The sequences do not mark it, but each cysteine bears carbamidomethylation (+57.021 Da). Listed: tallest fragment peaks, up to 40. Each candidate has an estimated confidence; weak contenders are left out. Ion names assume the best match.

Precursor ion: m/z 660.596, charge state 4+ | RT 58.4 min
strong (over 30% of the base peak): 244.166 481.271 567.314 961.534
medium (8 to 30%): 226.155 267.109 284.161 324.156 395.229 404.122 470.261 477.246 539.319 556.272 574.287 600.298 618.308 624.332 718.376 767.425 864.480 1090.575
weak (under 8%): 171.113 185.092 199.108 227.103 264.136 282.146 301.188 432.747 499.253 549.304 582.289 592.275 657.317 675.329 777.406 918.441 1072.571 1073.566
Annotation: no assignments
Peptide candidates: no reliable match
Measured neutral mass: 2638.355 Da

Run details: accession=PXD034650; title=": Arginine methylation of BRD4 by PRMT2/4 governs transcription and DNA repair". The material is from Homo sapiens. Recorded for this sample: strain: HEK293T; material: Myc-BRD4 immunoprecipitate gel band; genotype: overexpression of Myc-BRD4. The enzyme used for digestion was trypsin. Recorded with HCD fragmentation (instrument: Orbitrap Fusion Lumos).